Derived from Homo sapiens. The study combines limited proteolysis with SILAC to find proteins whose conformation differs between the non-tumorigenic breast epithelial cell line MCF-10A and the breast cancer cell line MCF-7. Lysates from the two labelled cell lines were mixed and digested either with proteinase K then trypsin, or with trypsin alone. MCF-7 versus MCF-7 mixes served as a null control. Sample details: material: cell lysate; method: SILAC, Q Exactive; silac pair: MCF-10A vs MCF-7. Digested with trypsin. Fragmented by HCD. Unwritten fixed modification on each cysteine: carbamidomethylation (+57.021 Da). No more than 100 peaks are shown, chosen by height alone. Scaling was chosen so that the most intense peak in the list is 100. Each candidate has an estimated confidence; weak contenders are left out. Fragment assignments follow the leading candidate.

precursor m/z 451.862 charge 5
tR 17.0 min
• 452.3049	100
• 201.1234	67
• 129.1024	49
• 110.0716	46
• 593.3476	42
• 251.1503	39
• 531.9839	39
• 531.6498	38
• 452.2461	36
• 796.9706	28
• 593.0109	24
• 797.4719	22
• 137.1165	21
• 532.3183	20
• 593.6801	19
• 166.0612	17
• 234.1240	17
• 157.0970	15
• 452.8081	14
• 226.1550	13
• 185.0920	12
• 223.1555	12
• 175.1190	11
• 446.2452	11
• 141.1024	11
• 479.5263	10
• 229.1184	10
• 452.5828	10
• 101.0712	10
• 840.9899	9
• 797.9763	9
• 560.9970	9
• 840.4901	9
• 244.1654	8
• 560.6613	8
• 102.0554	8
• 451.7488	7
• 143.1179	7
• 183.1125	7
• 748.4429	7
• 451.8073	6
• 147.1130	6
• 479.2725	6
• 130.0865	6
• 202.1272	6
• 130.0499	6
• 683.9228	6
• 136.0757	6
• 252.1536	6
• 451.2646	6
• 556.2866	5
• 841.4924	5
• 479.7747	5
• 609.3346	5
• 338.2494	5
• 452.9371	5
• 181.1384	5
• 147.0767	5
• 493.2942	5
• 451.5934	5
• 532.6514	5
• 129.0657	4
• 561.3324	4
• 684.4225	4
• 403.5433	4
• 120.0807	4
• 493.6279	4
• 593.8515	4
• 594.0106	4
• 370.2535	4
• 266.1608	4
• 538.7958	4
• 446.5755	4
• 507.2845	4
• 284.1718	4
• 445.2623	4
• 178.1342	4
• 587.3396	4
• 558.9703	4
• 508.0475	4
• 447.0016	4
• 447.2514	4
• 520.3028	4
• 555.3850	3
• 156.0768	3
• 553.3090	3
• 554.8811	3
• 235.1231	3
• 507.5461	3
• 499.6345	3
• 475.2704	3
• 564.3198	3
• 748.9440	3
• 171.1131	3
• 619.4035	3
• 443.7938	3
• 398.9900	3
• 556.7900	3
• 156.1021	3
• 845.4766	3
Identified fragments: y1 = 175.12, y8²⁺ = 554.88, y8³⁺ = 370.25, y9²⁺ = 619.40, y10²⁺ = 683.92, y11²⁺ = 748.44, y12²⁺ = 796.97, y12³⁺ = 531.65, y13²⁺ = 840.49, y13³⁺ = 560.66, y14³⁺ = 593.01, b2 = 229.12, a2 = 201.12, imm E = 102.06, imm H = 110.07, a2 13C = 202.13, y12³⁺ 13C = 531.98, y12³⁺ 13C2 = 532.32, y12³⁺ 13C3 = 532.65, y8²⁺ 13C = 555.39, y13³⁺ 13C = 561.00, y13³⁺ 13C2 = 561.33, y14³⁺ 13C = 593.35, y14³⁺ 13C2 = 593.68, y14³⁺ 13C3 = 594.01, y10²⁺ 13C = 684.42, y11²⁺ 13C = 748.94, y12²⁺ 13C = 797.47, y12²⁺ 13C2 = 797.98, y13²⁺ 13C = 840.99, y13²⁺ 13C2 = 841.49
Sequence: DLLHPSPEEEKRKHKKKR [99%]
Chemical formula: C98H167N33O28 | Share of listed intensity explained: 43% | Protein: Small ribosomal subunit protein eS27 (RPS27, P42677) | Protein positions: 6-23 | Stretches of unproven order: D1-L2, L3-H4, K11-K17